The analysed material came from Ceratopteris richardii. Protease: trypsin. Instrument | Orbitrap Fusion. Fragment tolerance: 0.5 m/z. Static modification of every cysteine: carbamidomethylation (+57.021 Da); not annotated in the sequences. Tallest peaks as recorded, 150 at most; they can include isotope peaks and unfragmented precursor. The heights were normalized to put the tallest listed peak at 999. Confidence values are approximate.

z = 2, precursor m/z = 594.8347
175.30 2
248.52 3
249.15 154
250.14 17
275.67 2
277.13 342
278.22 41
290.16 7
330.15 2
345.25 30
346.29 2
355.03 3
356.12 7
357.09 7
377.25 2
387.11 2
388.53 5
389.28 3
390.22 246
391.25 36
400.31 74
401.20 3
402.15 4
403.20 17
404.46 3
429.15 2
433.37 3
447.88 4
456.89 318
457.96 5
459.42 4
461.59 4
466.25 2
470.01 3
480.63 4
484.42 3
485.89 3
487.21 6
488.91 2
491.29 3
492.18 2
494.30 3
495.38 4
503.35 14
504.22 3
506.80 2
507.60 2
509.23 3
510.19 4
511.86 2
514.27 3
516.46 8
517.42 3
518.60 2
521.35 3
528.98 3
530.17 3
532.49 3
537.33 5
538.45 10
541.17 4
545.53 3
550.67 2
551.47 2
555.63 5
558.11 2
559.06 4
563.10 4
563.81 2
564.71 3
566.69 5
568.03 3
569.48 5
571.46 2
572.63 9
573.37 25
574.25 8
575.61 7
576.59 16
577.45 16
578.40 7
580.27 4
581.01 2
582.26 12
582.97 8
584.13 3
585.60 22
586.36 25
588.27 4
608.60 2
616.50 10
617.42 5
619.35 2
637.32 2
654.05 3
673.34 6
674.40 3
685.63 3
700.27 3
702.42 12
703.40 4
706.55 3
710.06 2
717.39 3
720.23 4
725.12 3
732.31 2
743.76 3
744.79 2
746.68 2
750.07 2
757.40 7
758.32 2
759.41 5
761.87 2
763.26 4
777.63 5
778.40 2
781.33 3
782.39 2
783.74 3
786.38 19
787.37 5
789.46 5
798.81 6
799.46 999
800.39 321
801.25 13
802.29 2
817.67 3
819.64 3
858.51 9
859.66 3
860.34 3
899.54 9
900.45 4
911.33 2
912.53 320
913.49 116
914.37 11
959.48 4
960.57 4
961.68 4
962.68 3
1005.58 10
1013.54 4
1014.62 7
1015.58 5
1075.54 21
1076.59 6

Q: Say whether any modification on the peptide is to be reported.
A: No, there is none to report.

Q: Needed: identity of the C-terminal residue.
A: It is arginine (R).

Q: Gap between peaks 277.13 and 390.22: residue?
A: Observed difference: 113.09. Matching residue: leucine or isoleucine (L/I). Residue mass: 113.08.

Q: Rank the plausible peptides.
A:
1) IYLPEGLLDR	99%

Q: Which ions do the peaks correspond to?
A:
- a2, 249.15
- b2, 277.13
- b3, 390.22
- b3 13C, 391.25
- y7^2, 400.31
- y8^2, 456.89
- y5, 573.37
- y5 13C, 574.25
- y7, 799.46
- y7 13C, 800.39
- y8, 912.53
- y8 13C, 913.49
- y9, 1075.54
- y9 13C, 1076.59